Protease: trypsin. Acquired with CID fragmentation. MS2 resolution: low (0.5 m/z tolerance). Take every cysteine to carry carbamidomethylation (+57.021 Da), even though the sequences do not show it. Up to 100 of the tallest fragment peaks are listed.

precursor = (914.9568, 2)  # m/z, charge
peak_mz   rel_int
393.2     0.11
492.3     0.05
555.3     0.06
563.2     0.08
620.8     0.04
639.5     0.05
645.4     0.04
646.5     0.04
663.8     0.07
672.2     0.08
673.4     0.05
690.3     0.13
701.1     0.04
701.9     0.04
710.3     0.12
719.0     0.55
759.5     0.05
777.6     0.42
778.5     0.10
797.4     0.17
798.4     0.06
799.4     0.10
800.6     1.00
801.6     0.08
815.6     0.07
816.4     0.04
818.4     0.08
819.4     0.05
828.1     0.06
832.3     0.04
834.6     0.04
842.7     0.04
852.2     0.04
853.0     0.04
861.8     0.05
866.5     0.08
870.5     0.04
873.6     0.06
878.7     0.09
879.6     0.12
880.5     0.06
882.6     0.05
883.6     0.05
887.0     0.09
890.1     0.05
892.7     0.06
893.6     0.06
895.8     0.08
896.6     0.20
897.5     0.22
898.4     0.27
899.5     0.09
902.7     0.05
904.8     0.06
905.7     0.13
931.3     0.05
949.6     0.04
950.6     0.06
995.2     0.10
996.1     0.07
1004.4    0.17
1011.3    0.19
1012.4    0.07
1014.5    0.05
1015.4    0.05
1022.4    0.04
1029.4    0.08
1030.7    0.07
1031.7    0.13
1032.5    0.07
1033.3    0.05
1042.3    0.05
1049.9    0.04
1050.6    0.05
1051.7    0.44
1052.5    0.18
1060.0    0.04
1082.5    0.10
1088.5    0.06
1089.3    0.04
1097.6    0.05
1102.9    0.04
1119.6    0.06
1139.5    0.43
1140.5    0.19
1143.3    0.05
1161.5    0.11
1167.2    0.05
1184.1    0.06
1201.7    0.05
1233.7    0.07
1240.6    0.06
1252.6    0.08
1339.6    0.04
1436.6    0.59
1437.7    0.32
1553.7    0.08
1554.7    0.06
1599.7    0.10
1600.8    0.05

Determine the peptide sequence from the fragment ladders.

With a charge of 2+, the precursor at m/z 914.9568 amounts to 1827.899 Da as a neutral molecule.

Take water plus a proton (19.018) as the start and read the y series from the C-terminus:
y 492.3: +473.3 = a gap, not read here
y 563.2: +70.9 = A
y 710.3: +147.1 = F
y 797.4: +87.1 = S
y 898.4: +101.0 = T
y 1011.3: +112.9 = L/I
y 1082.5: +71.2 = A
y 1139.5: +57.0 = G
y 1252.6: +113.1 = L/I
y 1339.6: +87.0 = S
y 1436.6: +97.0 = P
y 1599.7: +163.1 = Y
Subtract the last y ion from the whole peptide (MH+): 229.2 = tentatively D + N, or K/Q + T, order unknown

Take a proton (1.007) as the start and read the b series from the N-terminus:
b 393.2: +392.2 = a gap, not read here
b 690.3: +297.1 = tentatively C(+57.02) + H, order unknown
b 818.4: +128.1 = tentatively K/Q, or A + G, order unknown
b 1119.6: +301.2 = tentatively D + W, order unknown

Reading, N- to C-terminus: <229.2>YPSLGALTSFA<473.3> (unresolved stretches are given as masses). Each L may be isoleucine.

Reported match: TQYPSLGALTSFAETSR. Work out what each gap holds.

- TQ: calculated 229.106, observed 229.2
- ETSR: calculated 473.223, observed 473.3
Whole peptide: calculated 1827.900 Da, measured 1827.899.

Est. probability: 0.99
Peaks accounted for: 393.2 -> b3 | 492.3 -> y4 | 563.2 -> y5 | 672.2 -> b6-H2O | 690.3 -> b6 | 710.3 -> y6 | 719.0 -> y14²⁺ | 797.4 -> y7 | 798.4 -> y7+i | 800.6 -> y15²⁺ | 818.4 -> b8 | 819.4 -> b8+i | 898.4 -> y8 | 899.5 -> y8+i | 905.7 -> prec-H2O²⁺ | 1011.3 -> y9 | 1012.4 -> y9+i | 1014.5 -> b10-H2O | 1082.5 -> y10 | 1119.6 -> b11 | 1139.5 -> y11 | 1140.5 -> y11+i | 1252.6 -> y12 | 1339.6 -> y13 | 1436.6 -> y14 | 1437.7 -> y14+i | 1599.7 -> y15 | 1600.8 -> y15+i